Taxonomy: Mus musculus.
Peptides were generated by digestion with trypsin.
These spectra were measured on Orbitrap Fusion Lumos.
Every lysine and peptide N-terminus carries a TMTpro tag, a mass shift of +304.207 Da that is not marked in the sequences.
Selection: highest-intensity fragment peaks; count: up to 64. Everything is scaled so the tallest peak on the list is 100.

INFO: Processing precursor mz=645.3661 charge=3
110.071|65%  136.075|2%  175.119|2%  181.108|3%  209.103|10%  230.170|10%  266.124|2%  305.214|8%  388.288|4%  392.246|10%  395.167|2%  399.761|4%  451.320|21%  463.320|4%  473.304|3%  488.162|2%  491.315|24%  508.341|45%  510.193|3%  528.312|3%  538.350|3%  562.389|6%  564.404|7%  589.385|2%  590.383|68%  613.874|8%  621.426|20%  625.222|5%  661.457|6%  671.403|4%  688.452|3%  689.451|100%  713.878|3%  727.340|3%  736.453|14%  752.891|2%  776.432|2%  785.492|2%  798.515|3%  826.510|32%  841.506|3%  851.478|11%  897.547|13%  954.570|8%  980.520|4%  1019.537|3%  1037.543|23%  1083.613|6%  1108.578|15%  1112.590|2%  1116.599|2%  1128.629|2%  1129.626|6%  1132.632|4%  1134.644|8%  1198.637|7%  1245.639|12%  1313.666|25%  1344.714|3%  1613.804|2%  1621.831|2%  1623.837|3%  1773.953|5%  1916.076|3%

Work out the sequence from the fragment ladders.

Precursor record: m/z 645.3661 | charge 3+ | neutral mass 1933.076 Da.

The y-ion series, read from the C-terminus, with a start of 19.018 (water plus a proton):
y1 451.320: +432.302 = K(+304.21)
y2 508.341: +57.021 = G
y3 621.426: +113.085 = L/I
y4 736.453: +115.027 = D
y5 851.478: +115.025 = D
y6 980.520: +129.042 = E
y7 1037.543: +57.023 = G
y8 1108.578: +71.035 = A
y9 1245.639: +137.061 = H
y10 1344.714: +99.075 = V
Remaining mass between the last y ion and MH+: 589.37 = a gap consistent with E + R, or V + W, after taking off the terminal +304.21

Here is the b series, read from the N-terminus and starting from a proton (1.007):
b1 392.246: +391.239 = S with the terminal +304.21
b2 491.315: +99.069 = V
b3 590.383: +99.068 = V
b4 689.451: +99.068 = V
b5 826.510: +137.059 = H
b6 897.547: +71.037 = A
b7 954.570: +57.023 = G
b8 1083.613: +129.043 = E
b9 1198.637: +115.024 = D
b10 1313.666: +115.029 = D
Last b ion to MH+ minus water: 602.41 = a gap of unknown composition

The peptide assignment is SVVVHAGEDDLGK, for which the calculated mass is 1933.077 Da. Telling L from I takes more than these masses.

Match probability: 99%
Annotated peaks: 110.07 [immonium H], 181.11 [int(HA-CO)], 209.10 [int(HA)], 266.12 [int(HAG)], 305.21 [cleaved tag], 392.25 [b1], 395.17 [int(HAGE)], 451.32 [y1], 463.32 [a2], 473.30 [b2-H2O], 491.32 [b2], 508.34 [y2], 562.39 [a3], 590.38 [b3], 621.43 [y3], 661.46 [a4], 689.45 [b4], 713.88 [b11 2+], 736.45 [y4], 798.52 [a5], 826.51 [b5], 851.48 [y5], 897.55 [b6], 954.57 [b7], 980.52 [y6], 1019.54 [y7-H2O], 1037.54 [y7], 1083.61 [b8], 1108.58 [y8], 1198.64 [b9], 1245.64 [y9], 1313.67 [b10], 1344.71 [y10]